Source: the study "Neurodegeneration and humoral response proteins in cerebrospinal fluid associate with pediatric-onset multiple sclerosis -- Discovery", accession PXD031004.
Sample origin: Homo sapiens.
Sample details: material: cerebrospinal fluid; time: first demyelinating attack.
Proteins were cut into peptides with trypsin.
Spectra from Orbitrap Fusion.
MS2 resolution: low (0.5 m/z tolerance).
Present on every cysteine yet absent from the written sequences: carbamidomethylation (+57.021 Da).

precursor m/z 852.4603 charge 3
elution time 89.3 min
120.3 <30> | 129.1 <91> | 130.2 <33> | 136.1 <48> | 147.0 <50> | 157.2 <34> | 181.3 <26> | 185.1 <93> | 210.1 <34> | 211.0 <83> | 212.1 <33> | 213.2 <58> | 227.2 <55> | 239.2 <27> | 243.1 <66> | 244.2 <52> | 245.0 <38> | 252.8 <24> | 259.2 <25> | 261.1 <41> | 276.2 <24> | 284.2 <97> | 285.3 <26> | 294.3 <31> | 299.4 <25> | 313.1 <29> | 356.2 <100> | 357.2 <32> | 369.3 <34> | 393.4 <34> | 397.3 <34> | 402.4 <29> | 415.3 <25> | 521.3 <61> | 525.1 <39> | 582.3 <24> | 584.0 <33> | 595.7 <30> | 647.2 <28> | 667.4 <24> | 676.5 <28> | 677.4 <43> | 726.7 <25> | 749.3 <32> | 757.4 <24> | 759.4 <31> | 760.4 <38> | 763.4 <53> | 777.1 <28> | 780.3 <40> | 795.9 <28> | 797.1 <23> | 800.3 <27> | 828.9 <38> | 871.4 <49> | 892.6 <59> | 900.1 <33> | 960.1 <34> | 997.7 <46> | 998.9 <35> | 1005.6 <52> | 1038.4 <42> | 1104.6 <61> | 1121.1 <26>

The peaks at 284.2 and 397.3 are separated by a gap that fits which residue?
The spacing comes out at 113.1. That corresponds to leucine or isoleucine (L/I), residue mass 113.1.

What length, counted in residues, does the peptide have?
Length: 24 residues.

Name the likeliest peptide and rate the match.
1. VIALQAGGSAEPEEVVLEELQVFK 0.99

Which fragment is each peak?
y1 +K 147.0 | y2 +F 294.3 | y3 +V 393.4 | y4 +Q 521.3 | y6 +EL 763.4 | y7 +E 892.6 | y8 +L 1005.6 | y9 +V 1104.6 | y13++ 780.3 | b2 +VI 213.2 | b3 +A 284.2 | b4 +L 397.3 | b11 997.7 | b15++ 726.7 | y1-H2O 129.1 | y2-H2O 276.2 | a2 185.1 | immonium F 120.3

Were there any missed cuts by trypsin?
There are none.

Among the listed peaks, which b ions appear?
b2, b3, b4, b11 and b15.

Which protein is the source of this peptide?
Semaphorin-3G (SEMA3G, Q9NS98), residues 466 to 489.